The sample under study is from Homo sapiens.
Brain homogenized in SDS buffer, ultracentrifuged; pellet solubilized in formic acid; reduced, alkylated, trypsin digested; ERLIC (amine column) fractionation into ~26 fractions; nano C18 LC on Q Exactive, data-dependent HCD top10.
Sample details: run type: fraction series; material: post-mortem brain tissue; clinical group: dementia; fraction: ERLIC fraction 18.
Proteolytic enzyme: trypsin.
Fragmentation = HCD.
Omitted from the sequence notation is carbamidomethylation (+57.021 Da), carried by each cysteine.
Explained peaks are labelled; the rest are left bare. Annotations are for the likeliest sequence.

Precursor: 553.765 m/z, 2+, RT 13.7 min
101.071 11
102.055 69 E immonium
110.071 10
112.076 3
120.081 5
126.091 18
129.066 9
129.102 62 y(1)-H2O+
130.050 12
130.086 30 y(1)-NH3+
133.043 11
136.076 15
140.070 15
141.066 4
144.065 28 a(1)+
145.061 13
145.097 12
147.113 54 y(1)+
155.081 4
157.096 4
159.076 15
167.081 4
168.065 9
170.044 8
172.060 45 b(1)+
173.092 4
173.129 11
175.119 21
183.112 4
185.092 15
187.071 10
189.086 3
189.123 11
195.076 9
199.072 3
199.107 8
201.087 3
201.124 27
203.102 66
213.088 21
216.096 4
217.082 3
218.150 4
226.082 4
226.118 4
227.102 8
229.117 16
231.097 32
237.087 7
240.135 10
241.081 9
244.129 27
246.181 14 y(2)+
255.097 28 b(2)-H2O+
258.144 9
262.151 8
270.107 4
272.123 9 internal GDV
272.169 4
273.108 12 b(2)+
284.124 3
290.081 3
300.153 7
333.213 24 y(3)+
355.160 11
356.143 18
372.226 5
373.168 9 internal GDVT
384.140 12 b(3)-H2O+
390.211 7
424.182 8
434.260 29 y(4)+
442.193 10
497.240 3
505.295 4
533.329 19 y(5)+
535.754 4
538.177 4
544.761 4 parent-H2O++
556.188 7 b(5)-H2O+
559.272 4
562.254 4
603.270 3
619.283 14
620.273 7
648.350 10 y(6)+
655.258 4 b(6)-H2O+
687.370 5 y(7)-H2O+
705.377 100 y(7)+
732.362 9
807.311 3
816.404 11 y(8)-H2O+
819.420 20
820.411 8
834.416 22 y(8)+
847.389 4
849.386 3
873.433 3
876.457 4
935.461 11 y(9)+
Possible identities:
- [+42.0106]-ETEGDVTSVK (prob. 99%)
Formula: C45H75N11O21 | Protein's organism: Homo sapiens | Measured neutral mass: 1105.515 Da